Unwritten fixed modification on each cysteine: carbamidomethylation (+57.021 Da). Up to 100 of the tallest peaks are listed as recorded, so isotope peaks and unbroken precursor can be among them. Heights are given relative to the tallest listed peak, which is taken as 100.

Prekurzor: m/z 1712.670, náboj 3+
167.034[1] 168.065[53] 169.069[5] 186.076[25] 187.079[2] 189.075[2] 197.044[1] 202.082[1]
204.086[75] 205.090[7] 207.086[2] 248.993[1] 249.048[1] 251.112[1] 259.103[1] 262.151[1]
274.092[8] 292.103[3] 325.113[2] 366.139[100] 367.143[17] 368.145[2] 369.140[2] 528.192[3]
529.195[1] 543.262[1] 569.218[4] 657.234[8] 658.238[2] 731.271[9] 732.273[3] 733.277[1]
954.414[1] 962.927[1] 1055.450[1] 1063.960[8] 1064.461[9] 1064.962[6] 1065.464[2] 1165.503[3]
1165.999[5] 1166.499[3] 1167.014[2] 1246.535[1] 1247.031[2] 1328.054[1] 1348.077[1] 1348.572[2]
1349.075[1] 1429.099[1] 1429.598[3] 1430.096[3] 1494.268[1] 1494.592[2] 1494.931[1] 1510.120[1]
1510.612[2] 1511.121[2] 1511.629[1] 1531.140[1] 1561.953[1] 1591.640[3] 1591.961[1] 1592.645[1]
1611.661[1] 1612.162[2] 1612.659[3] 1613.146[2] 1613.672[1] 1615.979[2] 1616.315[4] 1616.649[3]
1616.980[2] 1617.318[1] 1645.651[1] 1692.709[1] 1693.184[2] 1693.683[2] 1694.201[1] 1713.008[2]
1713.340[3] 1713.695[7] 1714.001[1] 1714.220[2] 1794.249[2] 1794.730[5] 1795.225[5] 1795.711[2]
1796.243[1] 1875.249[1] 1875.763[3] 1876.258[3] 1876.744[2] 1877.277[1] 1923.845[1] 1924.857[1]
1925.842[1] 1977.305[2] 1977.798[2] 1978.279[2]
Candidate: unassigned

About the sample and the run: Protease: trypsin. Fragmentation | HCD.